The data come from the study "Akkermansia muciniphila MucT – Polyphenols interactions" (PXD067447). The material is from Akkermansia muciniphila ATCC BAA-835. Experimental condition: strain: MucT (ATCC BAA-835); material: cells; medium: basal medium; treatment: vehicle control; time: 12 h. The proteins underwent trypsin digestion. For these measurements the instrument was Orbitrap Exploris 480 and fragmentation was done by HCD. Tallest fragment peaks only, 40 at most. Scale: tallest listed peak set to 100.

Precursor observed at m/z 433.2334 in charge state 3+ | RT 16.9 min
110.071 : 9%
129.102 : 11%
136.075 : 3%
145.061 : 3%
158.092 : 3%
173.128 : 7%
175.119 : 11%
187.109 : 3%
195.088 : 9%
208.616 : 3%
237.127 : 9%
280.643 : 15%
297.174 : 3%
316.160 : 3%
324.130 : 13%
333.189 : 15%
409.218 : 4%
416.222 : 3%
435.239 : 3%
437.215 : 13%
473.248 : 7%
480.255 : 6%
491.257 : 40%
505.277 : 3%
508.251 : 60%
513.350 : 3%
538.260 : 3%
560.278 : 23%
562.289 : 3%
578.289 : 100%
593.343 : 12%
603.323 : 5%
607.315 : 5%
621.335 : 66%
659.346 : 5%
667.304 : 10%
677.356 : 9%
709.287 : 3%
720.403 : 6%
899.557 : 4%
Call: GHELALVSGTGTR
Chance of being right: 99%
Elemental formula: C54H92N18O19
Intensity explained: 89%
Bonds covered: 9 of 12
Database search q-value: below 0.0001
Species: Akkermansia muciniphila
Interpreted peaks: 110.07 (imm(H)), 145.06 (int SG), 158.09 (y1-NH3), 175.12 (y1), 187.11 (int VS), 195.09 (b2), 208.62 (y4-H2O²⁺), 237.13 (y5-H2O²⁺), 280.64 (y6-H2O²⁺), 316.16 (y3-NH3), 324.13 (b3), 333.19 (y3), 409.22 (a4), 416.22 (y4-H2O), 437.22 (b4), 473.25 (y5-H2O), 480.26 (a5), 491.26 (y5), 508.25 (b5), 560.28 (y6-H2O), 562.29 (b12²⁺), 578.29 (y6), 593.34 (a6), 603.32 (b6-H2O), 621.34 (b6), 659.35 (y7-H2O), 677.36 (y7), 720.40 (b7)